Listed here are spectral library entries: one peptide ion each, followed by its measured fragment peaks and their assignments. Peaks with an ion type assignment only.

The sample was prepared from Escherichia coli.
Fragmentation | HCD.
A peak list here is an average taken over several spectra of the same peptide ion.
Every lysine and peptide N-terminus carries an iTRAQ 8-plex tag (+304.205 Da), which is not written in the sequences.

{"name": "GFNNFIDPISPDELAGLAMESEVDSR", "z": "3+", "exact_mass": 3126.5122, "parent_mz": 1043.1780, "ions": [[175.12, 143, "y1"], [183.15, 206, "internal-PI-28"], [185.09, 139, "internal-SP"], [211.15, 109, "internal-PI"], [213.09, 385, "internal-DP"], [262.15, 1000, "y2"], [298.18, 212, "internal-PIS"], [300.12, 165, "internal-SPD"], [342.13, 565, "internal-PDE"], [377.18, 172, "y3"], [429.16, 149, "internal-SPDE"], [455.22, 174, "internal-PDEL"], [476.25, 86, "y4"], [509.30, 92, "b2"], [623.34, 121, "b3"], [692.32, 213, "y6"], [737.39, 291, "b4"], [738.38, 92, "b4+i"], [821.37, 209, "y7"], [856.46, 97, "a5"], [884.46, 406, "b5"], [952.40, 315, "y8"], [997.54, 364, "b6"], [1023.45, 510, "y9"], [1112.57, 854, "b7"], [1193.55, 441, "y11"], [1264.59, 280, "y12"], [1322.71, 229, "b9"], [1391.72, 118, "b10-18"], [1409.73, 173, "b10"], [1718.79, 141, "y16"], [1719.81, 144, "y16+i"]]}
Certainty: 99%

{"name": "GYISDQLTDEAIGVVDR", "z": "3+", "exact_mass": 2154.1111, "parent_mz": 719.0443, "ions": [[101.07, 396, "immonium Q"], [102.06, 386, "immonium E"], [136.08, 682, "immonium Y"], [175.12, 1000, "y1"], [217.08, 306, "internal-TD"], [245.08, 231, "internal-DE"], [305.21, 388, "intact tag"], [362.23, 328, "b1"], [525.30, 783, "b2"], [545.31, 829, "y5"], [638.39, 501, "b3"], [658.40, 401, "y6"], [729.43, 315, "y7"], [840.45, 502, "b5"], [858.48, 276, "y8"], [968.51, 710, "b6"], [973.50, 274, "y9"], [1074.56, 389, "y10"]]}
Certainty: 99%